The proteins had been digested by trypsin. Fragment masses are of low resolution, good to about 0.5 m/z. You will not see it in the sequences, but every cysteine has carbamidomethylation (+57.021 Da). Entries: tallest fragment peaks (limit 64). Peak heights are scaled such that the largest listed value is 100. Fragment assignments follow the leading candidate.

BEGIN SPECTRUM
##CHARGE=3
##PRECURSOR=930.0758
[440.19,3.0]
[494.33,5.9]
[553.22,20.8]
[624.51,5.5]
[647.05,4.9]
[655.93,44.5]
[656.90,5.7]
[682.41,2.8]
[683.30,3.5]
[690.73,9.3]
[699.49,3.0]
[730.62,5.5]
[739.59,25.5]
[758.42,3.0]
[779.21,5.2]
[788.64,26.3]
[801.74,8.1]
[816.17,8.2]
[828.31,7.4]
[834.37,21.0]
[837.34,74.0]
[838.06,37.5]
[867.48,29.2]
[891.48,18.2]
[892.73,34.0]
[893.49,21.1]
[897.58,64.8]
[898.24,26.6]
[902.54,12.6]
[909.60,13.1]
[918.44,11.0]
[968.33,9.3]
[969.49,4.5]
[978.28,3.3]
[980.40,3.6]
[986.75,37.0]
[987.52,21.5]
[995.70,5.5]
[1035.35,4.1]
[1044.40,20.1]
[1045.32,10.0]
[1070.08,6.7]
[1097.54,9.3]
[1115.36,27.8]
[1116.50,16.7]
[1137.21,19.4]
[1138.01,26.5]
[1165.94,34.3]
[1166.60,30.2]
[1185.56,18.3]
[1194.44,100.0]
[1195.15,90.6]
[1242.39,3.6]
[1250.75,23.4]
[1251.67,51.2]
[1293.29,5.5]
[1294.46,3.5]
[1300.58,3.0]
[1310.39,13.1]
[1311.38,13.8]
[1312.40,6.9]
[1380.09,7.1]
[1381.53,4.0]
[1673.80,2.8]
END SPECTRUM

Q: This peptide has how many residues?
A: It has 27 residues.

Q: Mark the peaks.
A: y5+ 553.22, y6+ 682.41, y12+ 1310.39, y12++ 655.93, y15+ 1673.80, y18++ 986.75, y19++ 1044.40, y22++ 1165.94, y23++ 1194.44, y25++ 1300.58, y25+++ 867.48, b9+ 816.17, b12+ 1115.36, y17-H3PO4++ 909.60, y19-H3PO4++ 995.70, y19-H2O++ 1035.35, y23-H2O++ 1185.56, b5-H2O+ 440.19, b8-H2O+ 683.30, b11-H2O+ 968.33, b12-H2O+ 1097.54, y13++ or b16-H3PO4++ 739.59, y15++ or b17++ 837.34, p-H3PO4+++ 897.58

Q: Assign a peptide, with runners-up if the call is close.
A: {"TSVLGGGEDGIEPVS[Phospho]PPEGM[Oxidation]TEPGHSR": 0.95}

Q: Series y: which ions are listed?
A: y5, y6, y12, y15, y18, y19, y22, y23 and y25.

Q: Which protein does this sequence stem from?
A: Nuclear receptor corepressor 2 (NCOR2, Q9Y618), residues 2209 to 2235.